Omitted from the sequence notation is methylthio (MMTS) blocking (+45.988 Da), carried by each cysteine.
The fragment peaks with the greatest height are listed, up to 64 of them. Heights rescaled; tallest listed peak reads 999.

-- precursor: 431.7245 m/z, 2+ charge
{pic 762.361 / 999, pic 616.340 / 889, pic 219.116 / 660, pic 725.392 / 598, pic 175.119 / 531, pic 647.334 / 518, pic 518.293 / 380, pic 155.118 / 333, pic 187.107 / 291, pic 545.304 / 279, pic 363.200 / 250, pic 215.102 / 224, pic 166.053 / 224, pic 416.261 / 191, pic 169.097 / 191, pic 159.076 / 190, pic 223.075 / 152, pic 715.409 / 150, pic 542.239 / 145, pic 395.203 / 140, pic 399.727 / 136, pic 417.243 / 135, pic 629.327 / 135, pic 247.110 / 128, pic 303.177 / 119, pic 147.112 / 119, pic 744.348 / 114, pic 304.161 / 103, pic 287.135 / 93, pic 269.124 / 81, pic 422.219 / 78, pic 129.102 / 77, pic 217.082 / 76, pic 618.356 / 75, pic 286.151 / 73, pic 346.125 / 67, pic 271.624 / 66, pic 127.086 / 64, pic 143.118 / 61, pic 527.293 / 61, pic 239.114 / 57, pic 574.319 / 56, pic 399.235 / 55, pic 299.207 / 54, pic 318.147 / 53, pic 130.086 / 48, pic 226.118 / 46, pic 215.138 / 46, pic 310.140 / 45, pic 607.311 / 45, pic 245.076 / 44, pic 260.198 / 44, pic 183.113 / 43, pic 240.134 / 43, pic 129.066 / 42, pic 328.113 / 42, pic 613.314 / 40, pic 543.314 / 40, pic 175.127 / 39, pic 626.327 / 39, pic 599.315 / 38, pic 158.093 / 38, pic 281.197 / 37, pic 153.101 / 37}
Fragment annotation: 616.340 (y5+) | 219.116 (a2+) | 175.119 (y1+) | 545.304 (y4+) | 416.261 (y3+) | 715.409 (y6+) | 399.727 (precursor-CH4SO++) | 247.110 (b2+) | 303.177 (y2+) | 286.151 (y2-NH3+) | 527.293 (y4-H2O+) | 399.235 (y3-NH3+) | 318.147 (b3+) | 183.113 (b2-CH4SO+) | 599.315 (y5-NH3+) | 158.093 (y1-NH3+)
Best hit: M[Oxidation]VAELQR - 0.90 or M[Oxidation]VAEIQR - 0.10
These differ only by I and L, which have the same mass.
Mods: oxidation on M1; Calculated monoisotopic mass: 861.4378 Da; Bonds covered: 6 of 6; Observed mass: 861.434 Da; Residues the ladder does not order: none

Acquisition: The sample under study is from Marchantia polymorpha. Digestion of the proteins employed trypsin. The instrument in this experiment was Orbitrap Exploris 480; ions were fragmented by HCD.